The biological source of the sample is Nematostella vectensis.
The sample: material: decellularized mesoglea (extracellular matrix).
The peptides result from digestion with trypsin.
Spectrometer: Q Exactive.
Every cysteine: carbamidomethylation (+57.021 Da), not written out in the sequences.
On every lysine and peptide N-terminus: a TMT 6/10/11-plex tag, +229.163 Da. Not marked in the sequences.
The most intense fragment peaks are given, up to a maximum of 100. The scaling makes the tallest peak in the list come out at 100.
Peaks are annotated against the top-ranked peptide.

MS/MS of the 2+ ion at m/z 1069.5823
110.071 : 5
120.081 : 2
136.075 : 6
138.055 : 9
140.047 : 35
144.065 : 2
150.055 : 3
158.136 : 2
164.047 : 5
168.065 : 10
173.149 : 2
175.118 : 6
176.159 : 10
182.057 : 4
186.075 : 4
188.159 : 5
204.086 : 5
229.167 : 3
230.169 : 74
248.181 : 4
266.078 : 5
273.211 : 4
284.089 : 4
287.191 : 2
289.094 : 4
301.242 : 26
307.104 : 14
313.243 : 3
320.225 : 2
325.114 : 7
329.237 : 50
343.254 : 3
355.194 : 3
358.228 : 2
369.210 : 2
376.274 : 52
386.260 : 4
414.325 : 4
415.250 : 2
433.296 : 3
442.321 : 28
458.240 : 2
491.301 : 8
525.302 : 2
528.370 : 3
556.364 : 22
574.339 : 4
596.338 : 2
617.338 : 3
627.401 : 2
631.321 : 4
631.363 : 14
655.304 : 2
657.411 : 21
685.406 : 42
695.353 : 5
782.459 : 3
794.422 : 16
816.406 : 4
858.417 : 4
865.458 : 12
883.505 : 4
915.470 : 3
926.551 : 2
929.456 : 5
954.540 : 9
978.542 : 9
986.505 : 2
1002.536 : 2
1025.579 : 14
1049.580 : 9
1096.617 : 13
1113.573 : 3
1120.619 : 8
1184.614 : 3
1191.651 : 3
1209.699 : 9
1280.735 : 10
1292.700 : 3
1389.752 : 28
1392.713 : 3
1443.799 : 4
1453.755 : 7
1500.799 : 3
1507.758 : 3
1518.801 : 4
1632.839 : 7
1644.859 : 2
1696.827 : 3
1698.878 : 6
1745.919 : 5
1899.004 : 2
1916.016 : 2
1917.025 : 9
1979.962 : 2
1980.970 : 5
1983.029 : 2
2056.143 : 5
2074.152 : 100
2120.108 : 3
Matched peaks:
376.27: y1
491.30: y2
695.35: y4
858.42: y5
929.46: y6
1113.57: y8
1184.61: y9
1453.76: y12
1696.83: y14
329.24: b1
442.32: b2
556.36: b3
685.41: b4
782.46: b5
883.51: b6
954.54: b7
1025.58: b8
1096.62: b9
1209.70: b10
1280.74: b11
1443.80: b12
574.34: y3-CH4SO
631.36: y4-CH4SO
794.42: y5-CH4SO
865.46: y6-CH4SO
978.54: y7-CH4SO
1049.58: y8-CH4SO
1120.62: y9-CH4SO
1191.65: y10-CH4SO
1292.70: y11-CH4SO
1389.75: y12-CH4SO
1518.80: y13-CH4SO
1632.84: y14-CH4SO
1745.92: y15-CH4SO
1698.88: b15-CH4SO
301.24: a1
414.33: a2
528.37: a3
657.41: a4
926.55: a7
525.30: int. PTAAAL
136.08: imm(Y)
230.17: cleaved tag
Match: VINEPTAAALAYGM[+15.9949]DK
Estimated probability: 0.99
Mods: oxidation on M14; Precursor error: +0.3 ppm; Share of listed intensity explained: 62%; Bond coverage: 14 of 15; Taxon: Nematostella vectensis; Order taken from the database: G13-M14